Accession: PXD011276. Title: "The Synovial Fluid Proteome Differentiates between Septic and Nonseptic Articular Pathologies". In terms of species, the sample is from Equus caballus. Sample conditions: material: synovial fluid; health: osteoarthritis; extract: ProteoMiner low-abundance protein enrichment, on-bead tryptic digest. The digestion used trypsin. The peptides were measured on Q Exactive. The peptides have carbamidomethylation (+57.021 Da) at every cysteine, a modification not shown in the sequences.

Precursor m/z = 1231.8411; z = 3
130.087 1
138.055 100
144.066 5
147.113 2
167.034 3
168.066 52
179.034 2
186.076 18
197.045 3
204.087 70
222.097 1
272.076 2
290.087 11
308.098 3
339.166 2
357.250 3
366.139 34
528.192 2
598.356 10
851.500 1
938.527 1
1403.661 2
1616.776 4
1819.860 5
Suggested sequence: N[Glycan:HexNAc4Hex4NeuGc2]VSSMCSPNSPVPIK via the M+2 peak
P(correct): 0.90
Molecular formula: C145H239N25O81S2
Monoisotopic mass: 3690.4793 Da
Intensity explained: 93%
From protein: Ig mu chain C region (IGHM, A0A3Q2H908)
Protein positions: 336-350
Observed mass: 3692.501 Da (M+2 peak)
Order not fixed by the main ion series: N1-V2, S3-C6, P8-V12, P13-I14
Annotated peaks: 130.087 [y1-NH3]; 138.055 [ox HexNAc fragment]; 144.066 [ox HexNAc fragment]; 147.113 [y1]; 168.066 [ox HexNAc-2H2O]; 186.076 [ox HexNAc-H2O]; 204.087 [ox HexNAc]; 290.087 [ox NeuGc-H2O]; 308.098 [ox NeuGc]; 357.250 [y3]; 366.139 [ox HexHexNAc]; 528.192 [ox Hex2HexNAc]; 851.500 [y8]; 938.527 [y9]; 1403.661 [y13]; 1616.776 [Y0]; 1819.860 [Y1]